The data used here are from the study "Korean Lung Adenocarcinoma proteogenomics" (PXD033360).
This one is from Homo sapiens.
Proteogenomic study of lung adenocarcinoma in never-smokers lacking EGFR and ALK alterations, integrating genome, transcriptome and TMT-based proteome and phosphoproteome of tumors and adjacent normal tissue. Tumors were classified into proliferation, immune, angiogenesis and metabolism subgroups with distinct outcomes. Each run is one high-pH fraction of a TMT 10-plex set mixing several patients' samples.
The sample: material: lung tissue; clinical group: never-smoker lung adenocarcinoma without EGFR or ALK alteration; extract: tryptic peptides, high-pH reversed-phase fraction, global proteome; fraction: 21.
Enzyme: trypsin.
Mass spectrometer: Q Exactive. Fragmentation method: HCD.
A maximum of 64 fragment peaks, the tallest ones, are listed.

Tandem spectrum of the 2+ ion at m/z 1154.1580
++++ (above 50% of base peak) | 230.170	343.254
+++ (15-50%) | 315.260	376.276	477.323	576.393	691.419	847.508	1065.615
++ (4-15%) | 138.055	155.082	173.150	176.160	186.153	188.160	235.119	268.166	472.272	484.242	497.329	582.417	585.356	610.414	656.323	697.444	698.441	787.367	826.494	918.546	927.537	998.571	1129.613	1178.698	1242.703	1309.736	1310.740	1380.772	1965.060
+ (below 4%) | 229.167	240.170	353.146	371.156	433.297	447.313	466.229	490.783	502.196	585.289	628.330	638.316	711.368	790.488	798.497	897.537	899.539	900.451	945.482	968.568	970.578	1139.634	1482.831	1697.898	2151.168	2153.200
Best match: [TMT6plex]-LPGISETAMIFAGVDVTK[TMT6plex], probability 99%
Modifications: a TMT 6/10/11-plex tag on the N-terminus and a TMT 6/10/11-plex tag on K18; Bonds covered: 16 of 17; Protein: Succinate dehydrogenase [ubiquinone] flavoprotein subunit, mitochondrial (SDHA, P31040); Protein's organism: Homo sapiens; Neutral mass: 2306.301 Da
Annotated peaks: y1 376.276, y2 477.323, y3 576.393, y4 691.419, y5 790.488, y6 847.508, y7 918.546, y8 1065.615, y9 1178.698, y10 1309.736, y11 1380.772, y14 1697.898, y17 1965.060, b1 343.254, b3 497.329, b4 610.414, b5 697.444, b6 826.494, b7 927.537, b8 998.571, b9 1129.613, b10 1242.703, a1 315.260, a4 582.417, a6 798.497, a7 899.539, a8 970.578, PG internal 155.082, PGI internal 268.166, PGISE internal 484.242, PGISET internal 585.289, whole tag 230.170, y10 isotope 1310.740